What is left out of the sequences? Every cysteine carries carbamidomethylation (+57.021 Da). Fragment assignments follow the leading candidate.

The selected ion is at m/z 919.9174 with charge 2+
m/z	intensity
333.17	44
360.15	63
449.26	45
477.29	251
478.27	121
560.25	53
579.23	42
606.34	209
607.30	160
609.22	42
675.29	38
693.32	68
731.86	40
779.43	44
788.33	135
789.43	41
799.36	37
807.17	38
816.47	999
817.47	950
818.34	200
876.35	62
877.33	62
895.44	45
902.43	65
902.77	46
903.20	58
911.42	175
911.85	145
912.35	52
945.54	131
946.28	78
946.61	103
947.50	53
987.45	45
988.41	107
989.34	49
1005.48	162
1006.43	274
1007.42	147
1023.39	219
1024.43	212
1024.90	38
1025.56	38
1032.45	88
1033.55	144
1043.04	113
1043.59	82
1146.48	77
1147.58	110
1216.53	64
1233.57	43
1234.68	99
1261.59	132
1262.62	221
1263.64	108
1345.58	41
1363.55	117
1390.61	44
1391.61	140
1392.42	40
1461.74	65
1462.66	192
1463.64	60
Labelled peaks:
- 333.17: y3
- 360.15: b3-H2O
- 449.26: b4
- 477.29: y5
- 560.25: b5-H2O
- 606.34: y6
- 675.29: b6-H2O
- 693.32: b6
- 779.43: a7
- 799.36: y8-NH3
- 816.47: y8
- 876.35: b8-H2O
- 877.33: b8-NH3
- 945.54: y9
- 1005.48: b9-H2O
- 1006.43: b9-NH3
- 1007.42: b9-NH3 isotope
- 1023.39: b9
- 1032.45: y10
- 1146.48: y11
- 1216.53: b11-NH3
- 1233.57: b11
- 1261.59: y12
- 1345.58: b12-NH3
- 1390.61: y13
- 1461.74: y14
Candidates, best first:
* YTIAEDNSEPIEGSGTR [0.99]
Modified residues: none
Precursor mass error: -6.9 ppm
Bonds covered: 10 of 16
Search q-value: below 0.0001
Organism: Prymnesium parvum
Stretches of unproven order: Y1-I3, P10-I11, G13-S14, G15-R17

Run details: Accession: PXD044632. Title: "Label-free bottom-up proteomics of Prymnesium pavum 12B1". The biological material was derived from Prymnesium parvum. Sample conditions: strain: 12B1; material: lyophilized cell pellet; extract: tryptic peptides (urea/SDS lysate). Digestion enzyme: trypsin. The instrument was Orbitrap Fusion, and the fragmentation method was CID. Fragment masses are of low resolution, good to about 0.5 m/z.